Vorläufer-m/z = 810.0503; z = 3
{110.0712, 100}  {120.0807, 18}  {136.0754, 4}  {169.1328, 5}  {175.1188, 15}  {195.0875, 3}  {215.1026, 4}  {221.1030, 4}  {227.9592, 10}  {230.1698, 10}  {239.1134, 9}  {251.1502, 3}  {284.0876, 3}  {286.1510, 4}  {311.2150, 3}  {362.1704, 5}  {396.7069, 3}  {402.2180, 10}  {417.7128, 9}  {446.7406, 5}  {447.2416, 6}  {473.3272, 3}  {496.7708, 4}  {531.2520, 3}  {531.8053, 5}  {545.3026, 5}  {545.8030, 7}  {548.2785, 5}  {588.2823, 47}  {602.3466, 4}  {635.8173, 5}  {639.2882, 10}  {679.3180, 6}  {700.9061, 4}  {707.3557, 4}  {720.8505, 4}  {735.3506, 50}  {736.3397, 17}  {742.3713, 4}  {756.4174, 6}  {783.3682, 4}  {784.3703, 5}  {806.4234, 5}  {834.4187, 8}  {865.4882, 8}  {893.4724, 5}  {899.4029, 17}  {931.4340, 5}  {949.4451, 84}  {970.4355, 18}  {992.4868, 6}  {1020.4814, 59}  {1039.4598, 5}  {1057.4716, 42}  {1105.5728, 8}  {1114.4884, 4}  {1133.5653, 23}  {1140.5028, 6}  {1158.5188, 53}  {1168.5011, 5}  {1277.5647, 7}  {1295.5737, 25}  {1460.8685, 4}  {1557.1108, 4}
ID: [+229.1629]-GDADFVDAIHTSAYGMGTSQR (0.99)
Elemental formula: C100[13C]4H159N28[15N]O36S
Monoisotopic mass: 2427.1328 Da
Error: -1.5 ppm
Bonds covered: 15 of 20
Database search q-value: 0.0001
Residues whose order the peaks leave open: G1-D2, A3-D4, G17-Q20
Identified fragments:
- H immonium, 110.0712
- b7, 949.4451
- b8, 1020.4814
- y11, 1158.5188
- b5, 735.3506
- b4, 588.2823
- y10, 1057.4716
- y12, 1295.5737
- b9, 1133.5653
- y9, 970.4355
- F immonium, 120.0807
- y8, 899.4029
- y7, 736.3397
- y1, 175.1188
- intact tag, 230.1698
- y12-H2O++, 639.2882
- b2, 402.2180
- internal HT, 239.1134
- b6, 834.4187
- a9, 1105.5728
- y12-H2O, 1277.5647
- y6, 679.3180
- y11-H2O, 1140.5028
- a8, 992.4868
- internal DFV, 362.1704
- y5, 548.2785
- b10++, 635.8173
- y10-H2O, 1039.4598
- b7-H2O, 931.4340
- a6, 806.4234
- internal VD, 215.1026
- a5, 707.3557
- internal HT-H2O, 221.1030
- Y immonium, 136.0754
- y2-NH3, 286.1510
- b12-H2O++, 720.8505
- internal IH, 251.1502
- y5-NH3, 531.2520

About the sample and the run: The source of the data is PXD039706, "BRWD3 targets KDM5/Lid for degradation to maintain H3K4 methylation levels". This sample is of Drosophila melanogaster origin. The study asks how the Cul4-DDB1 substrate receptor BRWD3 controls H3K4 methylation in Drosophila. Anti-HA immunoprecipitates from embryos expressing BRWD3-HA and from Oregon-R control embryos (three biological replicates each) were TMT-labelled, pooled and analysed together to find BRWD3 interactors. The sample: material: embryos; time: 18-24 h after egg laying; extract: anti-HA immunoprecipitation; mixed conditions: BRWD3-HA IP and Oregon-R control IP, 3 replicates each. The protease here was trypsin. Which instrument and fragmentation? Orbitrap Fusion and HCD.